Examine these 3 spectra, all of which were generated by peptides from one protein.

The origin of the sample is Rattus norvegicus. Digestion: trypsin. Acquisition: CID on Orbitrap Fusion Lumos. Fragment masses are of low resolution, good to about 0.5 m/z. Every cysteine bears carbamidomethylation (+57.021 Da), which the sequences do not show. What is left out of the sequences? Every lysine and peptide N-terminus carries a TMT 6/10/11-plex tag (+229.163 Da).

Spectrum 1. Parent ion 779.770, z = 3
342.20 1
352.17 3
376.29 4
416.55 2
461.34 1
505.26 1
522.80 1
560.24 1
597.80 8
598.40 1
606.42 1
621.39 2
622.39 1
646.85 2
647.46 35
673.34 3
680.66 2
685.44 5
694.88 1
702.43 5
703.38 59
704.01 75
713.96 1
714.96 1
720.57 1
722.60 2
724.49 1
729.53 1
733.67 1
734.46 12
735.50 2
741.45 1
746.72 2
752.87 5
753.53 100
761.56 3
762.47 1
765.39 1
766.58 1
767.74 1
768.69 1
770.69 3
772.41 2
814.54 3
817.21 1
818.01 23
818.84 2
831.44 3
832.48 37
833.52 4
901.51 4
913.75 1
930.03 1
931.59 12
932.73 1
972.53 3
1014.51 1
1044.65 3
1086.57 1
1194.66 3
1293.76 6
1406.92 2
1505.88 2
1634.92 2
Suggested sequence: EYVLPSFEVLVEPTEK [99%]
Marked peaks: 376.29 y1, 703.38 y4, 352.17 y4 2+, 832.48 y5, 931.59 y6, 1044.65 y7, 621.39 b3, 734.46 b4, 831.44 b5, 1194.66 b8, 597.80 b8 2+, 1293.76 b9, 647.46 b9 2+, 1406.92 b10, 704.01 b10 2+, 1505.88 b11, 753.53 b11 2+, 1634.92 b12, 818.01 b12 2+, 685.44 y4-H2O, 901.51 b6-NH3, 972.53 b15-H2O 2+, 622.39 b3 iso1, 735.50 b4 iso1, 833.52 y5 iso1, 932.73 y6 iso1

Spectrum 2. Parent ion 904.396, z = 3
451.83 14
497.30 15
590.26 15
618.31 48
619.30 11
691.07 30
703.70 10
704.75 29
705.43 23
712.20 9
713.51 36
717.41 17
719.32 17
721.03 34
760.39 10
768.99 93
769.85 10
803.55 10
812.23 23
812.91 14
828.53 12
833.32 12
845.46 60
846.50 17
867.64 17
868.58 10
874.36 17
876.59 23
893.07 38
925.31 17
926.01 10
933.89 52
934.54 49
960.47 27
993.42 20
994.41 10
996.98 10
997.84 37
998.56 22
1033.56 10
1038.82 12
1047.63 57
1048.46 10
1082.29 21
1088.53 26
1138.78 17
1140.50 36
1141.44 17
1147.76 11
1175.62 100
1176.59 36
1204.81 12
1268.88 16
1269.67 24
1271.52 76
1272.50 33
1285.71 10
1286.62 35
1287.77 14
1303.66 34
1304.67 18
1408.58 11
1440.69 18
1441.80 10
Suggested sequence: CAEENCFMHQSQDQVSLNER [99%]
Marked peaks: 618.31 y5, 717.41 y6, 845.46 y7, 960.47 y8, 1088.53 y9, 1175.62 y10, 1303.66 y11, 1440.69 y12, 721.03 y12 2+, 996.98 y16 2+, 590.26 b3, 719.32 b4, 833.32 b5, 993.42 b6, 1140.50 b7, 1271.52 b8, 1408.58 b9, 704.75 b9 2+, 768.99 b10 2+, 812.23 b11 2+, 876.59 b12 2+, 933.89 b13 2+, 997.84 b14 2+, 1047.63 b15 2+, 1147.76 b17 2+, 1204.81 b18 2+, 619.30 y5 iso1, 846.50 y7 iso1, 994.41 b6 iso1, 1141.44 b7 iso1, 1176.59 y10 iso1, 1272.50 b8 iso1, 1304.67 y11 iso1, 1441.80 y12 iso1

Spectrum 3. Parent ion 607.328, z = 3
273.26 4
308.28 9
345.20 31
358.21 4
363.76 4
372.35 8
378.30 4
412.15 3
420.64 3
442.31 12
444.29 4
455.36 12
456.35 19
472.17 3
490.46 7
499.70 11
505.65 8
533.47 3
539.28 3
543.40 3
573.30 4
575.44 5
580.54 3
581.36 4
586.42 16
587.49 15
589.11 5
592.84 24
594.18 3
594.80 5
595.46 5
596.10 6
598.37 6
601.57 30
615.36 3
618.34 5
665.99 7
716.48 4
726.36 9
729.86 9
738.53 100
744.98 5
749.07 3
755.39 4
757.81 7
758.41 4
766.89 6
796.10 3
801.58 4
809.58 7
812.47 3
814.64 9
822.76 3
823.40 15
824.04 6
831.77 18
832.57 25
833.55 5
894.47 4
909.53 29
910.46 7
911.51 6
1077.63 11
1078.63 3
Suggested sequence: DNRQPAPGHQTTLR [99%]
Marked peaks: 490.46 y4, 618.34 y5, 755.39 y6, 812.47 y7, 909.53 y8, 455.36 y8 2+, 1077.63 y10, 539.28 y10 2+, 738.53 y13 2+, 345.20 b1, 615.36 b3, 308.28 b3 2+, 456.35 b6 2+, 533.47 b8 2+, 665.99 b10 2+, 716.48 b11 2+, 766.89 b12 2+, 442.31 b2-NH3, 598.37 b3-NH3, 726.36 b4-NH3, 894.47 b6-NH3, 592.84 b9-H2O 2+, 814.64 b13-H2O 2+, 823.40 b13 2+ or b5-NH3, 601.57 parent-H2O 3+, 910.46 y8 iso1, 1078.63 y10 iso1

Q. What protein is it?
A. Complement C3 (C3, P01026).